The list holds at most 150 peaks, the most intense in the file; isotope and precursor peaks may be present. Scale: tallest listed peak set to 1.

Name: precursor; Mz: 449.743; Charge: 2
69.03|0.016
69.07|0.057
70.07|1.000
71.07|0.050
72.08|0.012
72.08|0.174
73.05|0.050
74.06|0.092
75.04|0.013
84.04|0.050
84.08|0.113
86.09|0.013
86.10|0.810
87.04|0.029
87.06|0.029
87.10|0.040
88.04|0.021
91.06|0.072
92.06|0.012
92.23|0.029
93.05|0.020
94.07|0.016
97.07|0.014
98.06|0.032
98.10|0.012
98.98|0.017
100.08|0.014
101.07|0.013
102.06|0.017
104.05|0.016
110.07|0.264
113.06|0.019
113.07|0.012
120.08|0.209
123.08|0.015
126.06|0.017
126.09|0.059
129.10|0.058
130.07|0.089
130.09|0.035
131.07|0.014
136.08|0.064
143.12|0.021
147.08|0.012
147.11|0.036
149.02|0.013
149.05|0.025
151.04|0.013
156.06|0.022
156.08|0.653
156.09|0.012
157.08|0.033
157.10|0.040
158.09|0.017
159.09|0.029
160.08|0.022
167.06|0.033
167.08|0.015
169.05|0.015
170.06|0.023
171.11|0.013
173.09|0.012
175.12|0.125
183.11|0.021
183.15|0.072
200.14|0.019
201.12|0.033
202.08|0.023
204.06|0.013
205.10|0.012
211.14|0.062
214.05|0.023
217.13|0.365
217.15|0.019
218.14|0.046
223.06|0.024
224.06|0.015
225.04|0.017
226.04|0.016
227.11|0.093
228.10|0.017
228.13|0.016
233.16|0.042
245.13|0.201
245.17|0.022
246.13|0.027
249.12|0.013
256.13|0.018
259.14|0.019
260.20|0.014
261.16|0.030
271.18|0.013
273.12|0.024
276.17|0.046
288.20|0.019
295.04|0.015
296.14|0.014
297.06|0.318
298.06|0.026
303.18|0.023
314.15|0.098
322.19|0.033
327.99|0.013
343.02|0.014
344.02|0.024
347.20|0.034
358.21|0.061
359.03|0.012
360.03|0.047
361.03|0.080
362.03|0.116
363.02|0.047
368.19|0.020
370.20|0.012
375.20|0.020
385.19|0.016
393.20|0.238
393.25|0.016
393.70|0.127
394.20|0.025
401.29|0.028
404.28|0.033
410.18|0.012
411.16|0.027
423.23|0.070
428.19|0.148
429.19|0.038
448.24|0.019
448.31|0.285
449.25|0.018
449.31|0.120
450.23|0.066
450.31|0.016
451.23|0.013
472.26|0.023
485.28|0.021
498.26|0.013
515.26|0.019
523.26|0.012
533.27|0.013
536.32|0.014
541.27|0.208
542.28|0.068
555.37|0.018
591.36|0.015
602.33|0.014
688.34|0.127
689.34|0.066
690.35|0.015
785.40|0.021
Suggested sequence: IPFINSAH
Confidence in the match: 99%
Formula: C42H63N11O11
Share of listed intensity explained: 59%
Precursor neutral mass: 897.471 Da
Peptide ends: one end was not made by the enzyme
Order not fixed by the main ion series: none
Ion assignments: 156.08: y1, 227.11: y2, 314.15: y3, 428.19: y4, 541.27: y5, 688.34: y6, 785.40: y7, 393.20: y7++, 211.14: b2, 358.21: b3, 296.14: y3-H2O, 410.18: y4-H2O, 411.16: y4-NH3, 523.26: y5-H2O, 183.15: a2, 200.14: internal IN-CO, 202.08: internal NS, 217.13: internal PF-CO, 228.13: internal IN, 233.16: internal FI-CO, 245.13: internal PF, 261.16: internal FI, 273.12: internal NSA, 375.20: internal FIN, 472.26: internal PFIN, 70.07: immonium P, 86.10: immonium L/I, 87.06: immonium N, 110.07: immonium H, 120.08: immonium F, 71.07: immonium P iso1, 87.10: immonium L/I iso1, 157.08: y1 iso1, 218.14: internal PF-CO iso1, 246.13: internal PF iso1, 393.70: y7++ iso1, 394.20: y7++ iso2, 429.19: y4 iso1, 542.28: y5 iso1, 689.34: y6 iso1, 690.35: y6 iso2

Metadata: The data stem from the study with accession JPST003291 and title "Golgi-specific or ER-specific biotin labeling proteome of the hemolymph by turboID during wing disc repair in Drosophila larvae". Organism of origin: Drosophila melanogaster. Experimental condition: material: larval hemolymph; genotype: fat body Mgat2-V5-TurboID (Golgi-targeted); treatment: wing disc ablation. The enzyme used for digestion was trypsin. The instrument in this experiment was Q Exactive; ions were fragmented by HCD.